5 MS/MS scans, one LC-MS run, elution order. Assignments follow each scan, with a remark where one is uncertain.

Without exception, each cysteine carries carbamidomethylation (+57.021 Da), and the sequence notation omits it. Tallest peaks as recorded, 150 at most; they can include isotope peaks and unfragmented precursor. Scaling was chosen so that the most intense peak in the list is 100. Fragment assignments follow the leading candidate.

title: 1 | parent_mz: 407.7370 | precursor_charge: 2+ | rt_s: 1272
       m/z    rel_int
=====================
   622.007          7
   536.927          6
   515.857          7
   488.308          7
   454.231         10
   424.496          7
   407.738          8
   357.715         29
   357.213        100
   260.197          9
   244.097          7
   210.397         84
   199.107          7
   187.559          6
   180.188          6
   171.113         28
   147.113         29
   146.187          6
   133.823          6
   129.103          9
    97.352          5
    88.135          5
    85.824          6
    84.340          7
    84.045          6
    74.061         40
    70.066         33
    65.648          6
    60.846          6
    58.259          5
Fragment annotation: 147.113 y(1)+; 260.197 y(2)+; 488.308 y(4)+; 357.213 y(6)++; 199.107 b(2)+; 129.103 y(1)-H2O+; 74.061 a(1)+; 171.113 a(2)+; 407.738 precursor++; 454.231 internal PQEV; 70.066 immonium P; 84.045 immonium E-H2O; 357.715 y(6)++ isotope
Peptide: TPQEVLK (confidence 80%)

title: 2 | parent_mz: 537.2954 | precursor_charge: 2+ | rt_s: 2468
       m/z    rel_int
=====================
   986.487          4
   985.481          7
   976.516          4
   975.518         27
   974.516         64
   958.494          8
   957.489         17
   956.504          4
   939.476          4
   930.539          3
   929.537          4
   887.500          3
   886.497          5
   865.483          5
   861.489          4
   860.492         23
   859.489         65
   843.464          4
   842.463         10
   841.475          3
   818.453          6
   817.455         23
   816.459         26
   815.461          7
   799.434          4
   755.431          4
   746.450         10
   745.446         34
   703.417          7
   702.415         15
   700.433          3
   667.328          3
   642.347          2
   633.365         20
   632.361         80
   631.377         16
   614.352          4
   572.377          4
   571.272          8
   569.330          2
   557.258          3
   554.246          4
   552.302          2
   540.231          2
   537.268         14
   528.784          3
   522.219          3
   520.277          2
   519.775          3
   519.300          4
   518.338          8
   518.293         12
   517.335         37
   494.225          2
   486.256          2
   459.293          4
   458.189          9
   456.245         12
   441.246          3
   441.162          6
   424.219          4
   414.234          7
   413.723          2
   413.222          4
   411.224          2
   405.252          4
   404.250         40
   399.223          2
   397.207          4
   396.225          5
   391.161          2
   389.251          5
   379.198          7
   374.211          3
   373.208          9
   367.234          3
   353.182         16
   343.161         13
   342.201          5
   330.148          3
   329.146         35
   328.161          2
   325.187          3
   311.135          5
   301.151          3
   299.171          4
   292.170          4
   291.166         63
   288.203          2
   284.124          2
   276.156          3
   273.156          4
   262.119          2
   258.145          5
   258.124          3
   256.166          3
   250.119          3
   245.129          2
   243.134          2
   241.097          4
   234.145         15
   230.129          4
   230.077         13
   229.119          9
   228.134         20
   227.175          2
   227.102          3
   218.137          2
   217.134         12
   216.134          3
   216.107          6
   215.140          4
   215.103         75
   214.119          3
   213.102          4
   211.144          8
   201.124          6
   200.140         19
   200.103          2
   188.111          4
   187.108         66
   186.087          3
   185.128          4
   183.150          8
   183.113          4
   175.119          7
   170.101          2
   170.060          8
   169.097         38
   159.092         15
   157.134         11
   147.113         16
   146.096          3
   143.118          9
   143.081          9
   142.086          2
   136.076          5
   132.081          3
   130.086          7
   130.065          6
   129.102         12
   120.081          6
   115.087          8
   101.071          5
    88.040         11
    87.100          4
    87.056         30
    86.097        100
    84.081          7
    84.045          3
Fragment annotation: 147.113 y(1)+; 459.293 y(4)+; 572.377 y(5)+; 700.433 y(6)+; 815.461 y(7)+; 886.497 y(8)+; 258.124 b(2)+; 129.102 y(1)-H2O+; 130.086 y(1)-NH3+; 230.129 a(2)+; 84.045 immonium Q-NH3; 84.081 immonium K-NH3; 86.097 immonium L/I; 88.040 immonium D; 101.071 immonium Q; 159.092 immonium W; 87.100 immonium L/I isotope; 816.459 y(7)+ isotope; 817.455 y(7)+ 2nd isotope; 818.453 y(7)+ 3rd isotope; 887.500 y(8)+ isotope
Peptide: WADQLAQLK via the M+1 peak (confidence 30%)

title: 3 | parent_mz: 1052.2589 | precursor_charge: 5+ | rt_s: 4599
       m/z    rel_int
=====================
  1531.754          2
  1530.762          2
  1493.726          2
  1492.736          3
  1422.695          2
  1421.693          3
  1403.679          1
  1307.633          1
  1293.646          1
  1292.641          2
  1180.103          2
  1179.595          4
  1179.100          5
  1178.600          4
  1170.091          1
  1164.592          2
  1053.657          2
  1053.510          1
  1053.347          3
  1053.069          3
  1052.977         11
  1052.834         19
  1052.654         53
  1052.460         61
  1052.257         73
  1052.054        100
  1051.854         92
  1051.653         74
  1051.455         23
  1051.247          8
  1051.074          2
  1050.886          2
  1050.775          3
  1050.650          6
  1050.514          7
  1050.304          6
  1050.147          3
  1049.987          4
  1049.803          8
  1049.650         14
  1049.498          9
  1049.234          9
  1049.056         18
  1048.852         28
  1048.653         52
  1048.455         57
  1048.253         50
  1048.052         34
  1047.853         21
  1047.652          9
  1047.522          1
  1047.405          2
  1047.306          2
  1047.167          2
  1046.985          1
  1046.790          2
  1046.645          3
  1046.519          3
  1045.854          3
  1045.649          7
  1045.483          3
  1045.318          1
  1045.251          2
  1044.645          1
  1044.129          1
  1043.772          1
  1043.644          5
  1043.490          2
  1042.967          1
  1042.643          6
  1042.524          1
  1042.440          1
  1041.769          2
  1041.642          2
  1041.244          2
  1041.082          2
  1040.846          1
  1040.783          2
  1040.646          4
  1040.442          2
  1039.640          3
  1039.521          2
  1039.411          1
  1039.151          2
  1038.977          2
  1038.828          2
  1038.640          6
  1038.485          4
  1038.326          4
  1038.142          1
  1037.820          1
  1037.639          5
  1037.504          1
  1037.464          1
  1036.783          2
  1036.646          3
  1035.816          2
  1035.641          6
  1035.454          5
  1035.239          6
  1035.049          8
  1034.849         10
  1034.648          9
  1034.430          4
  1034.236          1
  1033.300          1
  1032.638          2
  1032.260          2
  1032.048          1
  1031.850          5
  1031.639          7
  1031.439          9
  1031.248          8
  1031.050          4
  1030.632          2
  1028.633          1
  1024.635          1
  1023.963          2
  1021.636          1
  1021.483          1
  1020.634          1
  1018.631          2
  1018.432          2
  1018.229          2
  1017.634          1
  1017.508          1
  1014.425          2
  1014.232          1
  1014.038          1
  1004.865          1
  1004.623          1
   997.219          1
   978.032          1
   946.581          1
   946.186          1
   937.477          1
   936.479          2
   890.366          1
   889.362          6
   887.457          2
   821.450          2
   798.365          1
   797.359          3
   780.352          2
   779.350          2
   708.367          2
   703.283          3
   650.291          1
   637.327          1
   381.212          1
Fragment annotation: no assignments
Peptide: none found

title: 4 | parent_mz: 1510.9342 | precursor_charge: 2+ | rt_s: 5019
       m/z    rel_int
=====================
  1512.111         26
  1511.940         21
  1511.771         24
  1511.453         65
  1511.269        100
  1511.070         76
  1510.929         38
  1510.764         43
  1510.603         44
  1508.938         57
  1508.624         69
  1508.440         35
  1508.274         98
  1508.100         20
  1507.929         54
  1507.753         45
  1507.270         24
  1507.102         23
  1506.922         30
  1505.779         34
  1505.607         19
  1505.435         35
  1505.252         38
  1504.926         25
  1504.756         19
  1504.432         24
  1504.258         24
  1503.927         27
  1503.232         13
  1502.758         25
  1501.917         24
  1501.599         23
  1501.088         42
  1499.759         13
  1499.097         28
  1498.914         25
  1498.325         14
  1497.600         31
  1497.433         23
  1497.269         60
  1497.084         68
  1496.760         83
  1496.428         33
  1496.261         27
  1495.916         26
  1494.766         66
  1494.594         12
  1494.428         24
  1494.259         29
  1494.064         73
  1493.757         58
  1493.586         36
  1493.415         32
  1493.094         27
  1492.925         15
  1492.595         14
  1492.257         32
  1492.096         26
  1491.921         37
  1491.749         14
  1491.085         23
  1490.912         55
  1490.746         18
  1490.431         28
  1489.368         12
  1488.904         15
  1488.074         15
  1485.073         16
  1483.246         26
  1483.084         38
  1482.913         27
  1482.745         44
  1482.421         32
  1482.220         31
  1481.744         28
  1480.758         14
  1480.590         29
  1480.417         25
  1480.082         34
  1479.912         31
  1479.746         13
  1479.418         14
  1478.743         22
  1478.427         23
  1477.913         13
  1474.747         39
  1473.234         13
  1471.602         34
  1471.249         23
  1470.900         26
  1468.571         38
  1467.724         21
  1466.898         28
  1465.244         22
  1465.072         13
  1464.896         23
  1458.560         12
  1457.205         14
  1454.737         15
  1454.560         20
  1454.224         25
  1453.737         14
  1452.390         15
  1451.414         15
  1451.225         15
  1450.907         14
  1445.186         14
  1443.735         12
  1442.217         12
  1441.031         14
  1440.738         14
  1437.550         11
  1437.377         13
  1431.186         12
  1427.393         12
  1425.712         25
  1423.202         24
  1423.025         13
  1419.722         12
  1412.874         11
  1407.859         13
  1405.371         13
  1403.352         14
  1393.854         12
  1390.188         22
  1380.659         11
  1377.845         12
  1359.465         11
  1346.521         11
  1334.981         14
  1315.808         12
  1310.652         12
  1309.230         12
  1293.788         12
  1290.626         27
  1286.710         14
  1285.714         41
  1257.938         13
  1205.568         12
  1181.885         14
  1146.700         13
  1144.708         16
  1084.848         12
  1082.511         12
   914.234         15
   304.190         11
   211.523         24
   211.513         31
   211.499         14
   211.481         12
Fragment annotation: no assignments
Peptide: unknown

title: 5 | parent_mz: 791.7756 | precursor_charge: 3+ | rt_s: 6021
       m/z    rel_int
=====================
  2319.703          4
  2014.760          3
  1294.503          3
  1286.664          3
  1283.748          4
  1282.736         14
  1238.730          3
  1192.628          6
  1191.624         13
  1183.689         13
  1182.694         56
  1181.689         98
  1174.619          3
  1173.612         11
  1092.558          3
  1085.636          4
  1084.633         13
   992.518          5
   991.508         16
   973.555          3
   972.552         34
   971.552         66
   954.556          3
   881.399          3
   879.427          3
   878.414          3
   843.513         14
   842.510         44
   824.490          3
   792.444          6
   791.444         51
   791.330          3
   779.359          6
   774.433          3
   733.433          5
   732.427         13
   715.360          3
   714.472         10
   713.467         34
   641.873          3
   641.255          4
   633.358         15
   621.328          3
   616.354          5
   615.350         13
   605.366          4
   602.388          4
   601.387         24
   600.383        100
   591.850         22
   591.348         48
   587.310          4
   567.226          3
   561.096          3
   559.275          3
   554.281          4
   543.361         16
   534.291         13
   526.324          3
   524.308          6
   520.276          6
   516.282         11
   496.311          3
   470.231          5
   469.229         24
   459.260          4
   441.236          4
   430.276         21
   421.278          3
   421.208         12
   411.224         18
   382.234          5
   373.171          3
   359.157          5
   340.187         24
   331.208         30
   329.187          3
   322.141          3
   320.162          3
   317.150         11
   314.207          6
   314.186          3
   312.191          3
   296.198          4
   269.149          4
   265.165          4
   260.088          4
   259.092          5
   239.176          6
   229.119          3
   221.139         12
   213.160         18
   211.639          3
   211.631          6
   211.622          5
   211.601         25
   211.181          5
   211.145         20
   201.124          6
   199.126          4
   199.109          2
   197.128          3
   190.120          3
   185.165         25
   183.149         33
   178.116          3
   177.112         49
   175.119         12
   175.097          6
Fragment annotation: no assignments
Peptide: unidentified
Seems to contain ions of: LVTYGVVSGDVTPIEEIGLVGVR [z=3] - 175.119 y(1)+; 213.160 b(2)+; 314.207 b(3)+; 331.208 y(3)+; 430.276 y(4)+; 534.291 b(5)+; 543.361 y(5)+; 600.383 y(6)+; 633.358 b(6)+; 713.467 y(7)+; 732.427 b(7)+; 842.510 y(8)+; 971.552 y(9)+; 991.508 b(10)+; 1084.633 y(10)+; 1181.689 y(11)+; 1191.624 b(12)+; 1282.736 y(12)+

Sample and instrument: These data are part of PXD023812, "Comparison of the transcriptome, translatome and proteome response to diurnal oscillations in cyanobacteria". Taxonomy: Synechocystis sp. PCC 6803 substr. GT-I. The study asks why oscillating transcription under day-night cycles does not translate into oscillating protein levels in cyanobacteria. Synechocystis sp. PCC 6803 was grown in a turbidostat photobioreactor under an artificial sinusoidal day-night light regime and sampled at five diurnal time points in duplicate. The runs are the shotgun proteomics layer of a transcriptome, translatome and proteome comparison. The sample: strain: PCC 6803 substrain GT-I; material: cells; medium: BG-11; setting: turbidostat photobioreactor, artificial day-night light regime, 7% CO2. Proteins were cut into peptides with trypsin. Instrument: Q Exactive HF, HCD.